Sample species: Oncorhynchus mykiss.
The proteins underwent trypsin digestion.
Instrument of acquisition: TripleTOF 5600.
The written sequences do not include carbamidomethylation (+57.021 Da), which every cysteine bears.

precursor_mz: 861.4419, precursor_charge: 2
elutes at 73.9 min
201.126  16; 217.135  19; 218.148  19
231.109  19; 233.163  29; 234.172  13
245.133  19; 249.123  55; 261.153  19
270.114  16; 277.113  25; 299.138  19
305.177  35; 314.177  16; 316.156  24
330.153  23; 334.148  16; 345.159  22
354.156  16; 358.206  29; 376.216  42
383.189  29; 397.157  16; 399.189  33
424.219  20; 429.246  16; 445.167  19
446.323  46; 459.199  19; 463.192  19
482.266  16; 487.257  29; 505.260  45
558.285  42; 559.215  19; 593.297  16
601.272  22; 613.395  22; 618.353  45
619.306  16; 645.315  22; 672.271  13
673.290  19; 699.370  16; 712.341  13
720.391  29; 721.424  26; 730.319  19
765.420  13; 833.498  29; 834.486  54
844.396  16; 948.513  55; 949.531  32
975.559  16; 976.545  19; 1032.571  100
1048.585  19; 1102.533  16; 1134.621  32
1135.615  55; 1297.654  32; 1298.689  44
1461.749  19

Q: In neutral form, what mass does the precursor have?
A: 1720.869 Da, i.e. (m/z − 1.00728) × 2.

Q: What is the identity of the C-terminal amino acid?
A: Lysine (K)

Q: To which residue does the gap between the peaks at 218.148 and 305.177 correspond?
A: Delta = 87.029; match: serine (S) (residue mass 87.032).

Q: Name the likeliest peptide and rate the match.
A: EFADNLGIPFLEASAK
Certainty: very strong, 99%
Runners-up: none close

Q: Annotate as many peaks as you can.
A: 218.148 y2 | 305.177 y3 | 376.216 y4 | 505.260 y5 | 618.353 y6 | 765.420 y7 | 975.559 y9 | 1032.571 y10 | 277.113 b2 | 201.126 y2-NH3 | 358.206 y4-H2O | 487.257 y5-H2O | 445.167 b4-H2O | 559.215 b5-H2O | 673.290 b6-NH3 | 249.123 a2

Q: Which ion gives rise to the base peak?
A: At m/z 1032.571 the ion is y10, which denotes the last 10 residues (GIPFLEASAK), charge 1+.